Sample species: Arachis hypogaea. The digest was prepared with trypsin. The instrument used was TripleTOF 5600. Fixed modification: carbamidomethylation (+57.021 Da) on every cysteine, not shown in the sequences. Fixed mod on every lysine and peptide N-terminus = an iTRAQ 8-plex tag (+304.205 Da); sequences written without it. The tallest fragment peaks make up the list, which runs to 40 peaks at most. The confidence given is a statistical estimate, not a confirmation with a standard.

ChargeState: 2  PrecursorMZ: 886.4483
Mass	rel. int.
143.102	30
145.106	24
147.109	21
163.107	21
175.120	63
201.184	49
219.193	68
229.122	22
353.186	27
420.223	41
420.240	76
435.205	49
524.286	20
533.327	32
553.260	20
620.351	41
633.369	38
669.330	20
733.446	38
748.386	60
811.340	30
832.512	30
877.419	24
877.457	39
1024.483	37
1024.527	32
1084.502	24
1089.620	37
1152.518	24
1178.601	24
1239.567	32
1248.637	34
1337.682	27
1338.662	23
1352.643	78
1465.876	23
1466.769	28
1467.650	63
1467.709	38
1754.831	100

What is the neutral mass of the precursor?
In daltons, 1770.882, from (m/z − 1.00728) × 2.

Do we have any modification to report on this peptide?
Modifications to report: none.

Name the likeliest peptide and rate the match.
DLSLVESSSDMER (prob. 0.99)

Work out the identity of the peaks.
1352.643 (y(12)) | 420.240 (b(1)) | 175.120 (y(1)) | 435.205 (y(3)) | 620.351 (b(3)) | 733.446 (b(4)) | 1239.567 (y(11)) | 533.327 (b(2)) | 811.340 (y(7)) | 832.512 (b(5)) | 1337.682 (b(10)) | 1152.518 (y(10))